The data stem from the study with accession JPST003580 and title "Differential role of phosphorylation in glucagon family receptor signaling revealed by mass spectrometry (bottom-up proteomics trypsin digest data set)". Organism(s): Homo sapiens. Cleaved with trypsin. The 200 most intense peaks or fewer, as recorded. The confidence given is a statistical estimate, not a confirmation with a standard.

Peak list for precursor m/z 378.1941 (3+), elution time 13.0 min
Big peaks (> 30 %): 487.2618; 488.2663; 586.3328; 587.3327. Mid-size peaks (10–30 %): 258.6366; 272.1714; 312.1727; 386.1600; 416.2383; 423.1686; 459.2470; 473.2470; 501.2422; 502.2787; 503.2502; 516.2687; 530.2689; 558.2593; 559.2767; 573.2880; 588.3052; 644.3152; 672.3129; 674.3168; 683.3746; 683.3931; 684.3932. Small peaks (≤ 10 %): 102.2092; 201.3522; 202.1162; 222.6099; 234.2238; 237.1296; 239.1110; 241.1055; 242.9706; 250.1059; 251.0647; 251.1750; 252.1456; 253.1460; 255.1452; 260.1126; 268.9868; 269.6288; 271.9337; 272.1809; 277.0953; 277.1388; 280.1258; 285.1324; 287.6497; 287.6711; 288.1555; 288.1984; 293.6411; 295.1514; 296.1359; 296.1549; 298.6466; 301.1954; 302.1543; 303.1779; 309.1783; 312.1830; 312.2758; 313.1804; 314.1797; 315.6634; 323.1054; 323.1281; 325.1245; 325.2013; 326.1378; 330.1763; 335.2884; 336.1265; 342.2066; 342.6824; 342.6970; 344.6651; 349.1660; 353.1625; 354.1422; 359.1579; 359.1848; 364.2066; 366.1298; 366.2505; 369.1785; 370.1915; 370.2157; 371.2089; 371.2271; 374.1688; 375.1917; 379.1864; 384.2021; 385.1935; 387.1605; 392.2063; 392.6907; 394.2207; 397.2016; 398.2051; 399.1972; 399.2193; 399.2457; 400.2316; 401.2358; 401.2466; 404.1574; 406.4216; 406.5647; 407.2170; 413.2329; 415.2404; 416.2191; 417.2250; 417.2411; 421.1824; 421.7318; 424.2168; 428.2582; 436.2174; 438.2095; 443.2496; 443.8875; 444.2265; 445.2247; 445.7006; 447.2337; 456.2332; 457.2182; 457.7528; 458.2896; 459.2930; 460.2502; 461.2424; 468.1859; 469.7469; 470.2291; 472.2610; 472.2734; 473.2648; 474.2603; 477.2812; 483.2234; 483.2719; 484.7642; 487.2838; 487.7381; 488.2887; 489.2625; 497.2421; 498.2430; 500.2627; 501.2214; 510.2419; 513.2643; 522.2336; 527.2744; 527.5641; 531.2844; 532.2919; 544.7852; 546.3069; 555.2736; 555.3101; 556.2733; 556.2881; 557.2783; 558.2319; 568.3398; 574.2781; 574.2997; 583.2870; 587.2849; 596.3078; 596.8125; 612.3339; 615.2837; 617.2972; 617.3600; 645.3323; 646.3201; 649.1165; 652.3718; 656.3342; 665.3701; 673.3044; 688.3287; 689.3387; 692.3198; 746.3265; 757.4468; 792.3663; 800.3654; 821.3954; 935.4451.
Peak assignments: b4 = 473.2470, y4 = 516.2687, y3 = 459.2470, b7 = 674.3168, b5 = 530.2689, y4 2+ = 258.6366, y3 13C = 460.2502, y2 = 312.1830, b6 = 617.2972, y5-NH3 2+ = 293.6411, y5 2+ = 302.1543, b8 = 821.3954, y2-NH3 = 295.1514, b4 2+ = 237.1296
Candidate: QRTSGSGFHR, probability 90%
Modified residues: none; Calculated mass: 1131.5534 Da; Precursor error: +6.3 ppm; Intensity explained: 10%; Source protein: Pre-mRNA-splicing regulator WTAP (WTAP, Q15007); Position in protein: 285-294; Precursor neutral mass: 1131.560 Da